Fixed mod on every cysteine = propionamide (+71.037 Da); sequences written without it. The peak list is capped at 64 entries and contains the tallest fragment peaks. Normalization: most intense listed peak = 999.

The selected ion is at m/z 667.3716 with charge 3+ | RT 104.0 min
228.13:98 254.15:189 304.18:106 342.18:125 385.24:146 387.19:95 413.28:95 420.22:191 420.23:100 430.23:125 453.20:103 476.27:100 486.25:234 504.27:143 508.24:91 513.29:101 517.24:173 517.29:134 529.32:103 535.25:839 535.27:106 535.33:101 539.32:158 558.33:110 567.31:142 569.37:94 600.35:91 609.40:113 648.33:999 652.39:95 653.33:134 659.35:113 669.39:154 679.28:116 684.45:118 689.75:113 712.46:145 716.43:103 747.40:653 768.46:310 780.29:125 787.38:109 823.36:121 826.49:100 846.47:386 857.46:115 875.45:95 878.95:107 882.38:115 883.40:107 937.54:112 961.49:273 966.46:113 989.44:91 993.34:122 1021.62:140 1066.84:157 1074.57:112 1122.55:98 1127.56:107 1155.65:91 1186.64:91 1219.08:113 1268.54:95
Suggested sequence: GGGLTGLLVGTLDVVLDSSAR, probability 0.90
Modifications: none
Calculated mass: 1999.0950 Da
Backbone bonds with an ion: 9 of 20
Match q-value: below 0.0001
Source protein: TBC1 domain family member 9B (TBC1D9B, Q66K14)
Species: Homo sapiens
Measured neutral mass: 1999.093 Da
Order not fixed by the main ion series: G1-L8, G10-T11, S18-R21
Annotation: 648.33 [y6], 535.25 [y5], 747.40 [y7], 846.47 [y8], 768.46 [b9], 961.49 [y9], 420.22 [y4], 517.24 [y5-H2O], 669.39 [b8], 1074.57 [y10], 228.13 [internal GGL], 387.19 [internal GTLD]

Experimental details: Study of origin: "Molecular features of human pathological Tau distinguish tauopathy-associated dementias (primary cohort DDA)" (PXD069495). Material from Homo sapiens was analysed. Sample conditions: material: cerebral cortex; clinical group: Alzheimer disease; extract: sarkosyl-insoluble fraction. Digestion protease: trypsin. Tandem mass spectra were obtained on timsTOF Pro.